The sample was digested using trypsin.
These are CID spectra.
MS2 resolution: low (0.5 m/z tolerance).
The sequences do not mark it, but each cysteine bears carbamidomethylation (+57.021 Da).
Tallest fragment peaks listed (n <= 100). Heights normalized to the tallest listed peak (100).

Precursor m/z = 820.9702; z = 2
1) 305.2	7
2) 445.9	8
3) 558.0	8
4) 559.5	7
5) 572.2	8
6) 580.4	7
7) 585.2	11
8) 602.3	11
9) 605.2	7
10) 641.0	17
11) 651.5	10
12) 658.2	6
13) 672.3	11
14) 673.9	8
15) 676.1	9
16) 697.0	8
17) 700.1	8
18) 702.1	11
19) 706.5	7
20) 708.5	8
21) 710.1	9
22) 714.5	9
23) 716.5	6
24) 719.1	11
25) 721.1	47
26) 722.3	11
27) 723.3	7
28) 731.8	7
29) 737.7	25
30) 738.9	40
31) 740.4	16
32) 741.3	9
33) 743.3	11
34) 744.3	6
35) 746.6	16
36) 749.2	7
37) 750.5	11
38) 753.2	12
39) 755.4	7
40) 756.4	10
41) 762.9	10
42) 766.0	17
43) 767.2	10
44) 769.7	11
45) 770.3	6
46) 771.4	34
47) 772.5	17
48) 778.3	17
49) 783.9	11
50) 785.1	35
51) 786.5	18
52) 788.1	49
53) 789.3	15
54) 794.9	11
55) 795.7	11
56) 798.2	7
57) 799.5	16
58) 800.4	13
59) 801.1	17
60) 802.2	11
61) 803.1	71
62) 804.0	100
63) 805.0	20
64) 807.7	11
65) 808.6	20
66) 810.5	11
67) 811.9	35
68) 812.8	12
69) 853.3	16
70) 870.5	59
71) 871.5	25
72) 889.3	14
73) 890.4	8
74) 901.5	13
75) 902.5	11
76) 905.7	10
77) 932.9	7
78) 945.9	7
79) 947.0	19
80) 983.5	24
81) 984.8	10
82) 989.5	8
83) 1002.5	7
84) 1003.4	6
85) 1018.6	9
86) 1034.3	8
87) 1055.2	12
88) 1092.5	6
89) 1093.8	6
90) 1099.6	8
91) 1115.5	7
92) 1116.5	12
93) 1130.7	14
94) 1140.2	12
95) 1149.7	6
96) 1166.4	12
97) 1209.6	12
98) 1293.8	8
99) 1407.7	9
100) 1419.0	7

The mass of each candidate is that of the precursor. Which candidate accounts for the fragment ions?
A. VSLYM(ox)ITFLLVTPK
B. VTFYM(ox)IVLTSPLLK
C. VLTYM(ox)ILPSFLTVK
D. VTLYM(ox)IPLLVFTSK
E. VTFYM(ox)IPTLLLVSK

E: VTFYM(ox)IPTLLLVSK. For the b and y ions, the match counts are 2 for A, 7 for B, 4 for C, 5 for D and 11 for E.

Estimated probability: 99%
Fragment ions:
- 559.5: y(5)
- 672.3: y(6)
- 870.5: y(8)
- 983.5: y(9)
- 1130.7: y(10)
- 1293.8: y(11)
- 721.1: y(12)(2+)
- 658.2: b(5)
- 771.4: b(6)
- 1407.7: b(12)
- 755.4: y(7)-H2O
- 753.2: b(6)-H2O
- 743.3: a(6)
- 811.9: precursor-H2O(2+)
- 772.5: b(6) 13C
- 871.5: y(8) 13C